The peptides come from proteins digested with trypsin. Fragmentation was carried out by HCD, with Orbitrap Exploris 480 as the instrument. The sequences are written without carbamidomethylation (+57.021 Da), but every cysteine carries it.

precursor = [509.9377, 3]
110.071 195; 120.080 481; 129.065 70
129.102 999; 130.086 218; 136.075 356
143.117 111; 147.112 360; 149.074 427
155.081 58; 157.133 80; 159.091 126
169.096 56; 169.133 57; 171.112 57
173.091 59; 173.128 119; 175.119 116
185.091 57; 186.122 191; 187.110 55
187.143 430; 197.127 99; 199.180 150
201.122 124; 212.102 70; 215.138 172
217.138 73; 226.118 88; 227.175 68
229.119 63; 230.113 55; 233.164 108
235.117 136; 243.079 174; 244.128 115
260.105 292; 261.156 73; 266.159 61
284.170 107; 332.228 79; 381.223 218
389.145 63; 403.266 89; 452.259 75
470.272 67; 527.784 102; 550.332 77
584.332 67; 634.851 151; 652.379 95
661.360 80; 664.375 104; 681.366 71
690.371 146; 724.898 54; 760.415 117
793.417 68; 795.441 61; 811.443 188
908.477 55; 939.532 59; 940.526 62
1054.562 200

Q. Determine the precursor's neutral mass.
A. 1526.791 Da. Working: subtract the proton mass 1.00728 from the m/z, then multiply by 3.

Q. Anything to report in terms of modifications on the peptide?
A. No, none.

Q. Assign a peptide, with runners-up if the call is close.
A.
1. MQTIDKFNFAGKK: 99%

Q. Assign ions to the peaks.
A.
* 120.080 = immonium F
* 129.102 = y1-H2O
* 130.086 = y1-NH3
* 147.112 = y1
* 243.079 = b2-NH3
* 260.105 = b2
* 332.228 = y3
* 403.266 = y4
* 470.272 = y8²⁺
* 527.784 = y9²⁺
* 550.332 = y5
* 584.332 = y10²⁺
* 634.851 = y11²⁺
* 664.375 = y6
* 690.371 = y12-NH3²⁺
* 811.443 = y7
* 939.532 = y8
* 1054.562 = y9

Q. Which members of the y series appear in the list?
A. y1, y3, y4, y5, y6, y7, y8, y9, y10 and y11.

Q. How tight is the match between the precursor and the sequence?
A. Expected m/z 509.9378; deviation -0.2 ppm.

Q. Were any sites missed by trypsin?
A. Yes, 2; the enzyme did not cut after K6 and K12.

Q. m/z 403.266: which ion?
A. Identity of m/z 403.266: y4 - the last 4 residues (AGKK), charge 1+.